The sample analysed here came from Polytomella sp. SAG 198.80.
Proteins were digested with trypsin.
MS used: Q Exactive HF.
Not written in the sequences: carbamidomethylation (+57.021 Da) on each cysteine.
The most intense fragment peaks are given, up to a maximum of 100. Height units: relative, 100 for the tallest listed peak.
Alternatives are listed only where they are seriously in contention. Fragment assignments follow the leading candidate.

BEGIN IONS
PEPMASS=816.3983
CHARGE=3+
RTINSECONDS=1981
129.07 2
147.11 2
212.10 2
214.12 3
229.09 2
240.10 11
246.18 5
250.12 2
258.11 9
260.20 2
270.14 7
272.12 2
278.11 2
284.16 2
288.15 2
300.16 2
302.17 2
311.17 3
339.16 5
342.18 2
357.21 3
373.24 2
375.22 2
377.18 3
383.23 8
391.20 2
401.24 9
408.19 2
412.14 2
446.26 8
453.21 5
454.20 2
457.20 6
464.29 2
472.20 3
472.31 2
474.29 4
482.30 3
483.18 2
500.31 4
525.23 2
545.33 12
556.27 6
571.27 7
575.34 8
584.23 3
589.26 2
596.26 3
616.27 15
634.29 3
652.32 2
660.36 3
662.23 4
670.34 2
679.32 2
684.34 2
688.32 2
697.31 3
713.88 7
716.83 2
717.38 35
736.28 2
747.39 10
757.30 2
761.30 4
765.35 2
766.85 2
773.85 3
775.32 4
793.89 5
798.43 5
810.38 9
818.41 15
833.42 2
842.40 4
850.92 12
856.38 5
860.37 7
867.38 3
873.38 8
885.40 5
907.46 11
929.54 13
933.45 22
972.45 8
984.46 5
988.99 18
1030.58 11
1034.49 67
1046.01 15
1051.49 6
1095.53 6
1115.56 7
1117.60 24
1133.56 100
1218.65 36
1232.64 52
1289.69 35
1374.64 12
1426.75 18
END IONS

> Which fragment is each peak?
y1: 147.11
y2: 246.18
y3: 375.22
y4: 446.26
y5: 545.33
y6: 660.36
y7: 717.38
y9: 929.54
y10: 1030.58
y11: 1117.60
y12: 1218.65
y13: 1289.69
y14: 1426.75
y14++: 713.88
y15++: 793.89
y16++: 850.92
y17++: 907.46
y18++: 988.99
y19++: 1046.01
y20++: 1095.53
b2: 258.11
y3-H2O: 357.21
y8-H2O: 798.43
y16-NH3++: 842.40
b2-H2O: 240.10
b3-H2O: 339.16
b4-H2O: 453.21
b4-NH3: 454.20
b5-H2O: 616.27
internal-VN: 214.12
internal-NY-CO: 250.12
internal-VGD: 272.12
internal-NY: 278.11
internal-STL-H2O: 284.16
internal-VAE: 300.16
internal-STL: 302.17
internal-VNY: 377.18
internal-NYI: 391.20
internal-STLV: 401.24
internal-NCH: 412.14
internal-NCHA: 483.18

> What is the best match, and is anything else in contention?
EQVNYINCHATSTLVGDVAEVK - 0.99

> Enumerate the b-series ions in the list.
b2.

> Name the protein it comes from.
3-oxoacyl-[acyl-carrier-protein] synthase (PPAR00522_LOCUS16765, A0A7S0V9B0, Polytomella parva), residues 338 to 359.

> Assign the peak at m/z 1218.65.
mz=1218.65; ion=y12; description=the last 12 residues (TSTLVGDVAEVK), charge 1+

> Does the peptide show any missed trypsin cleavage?
No site was missed.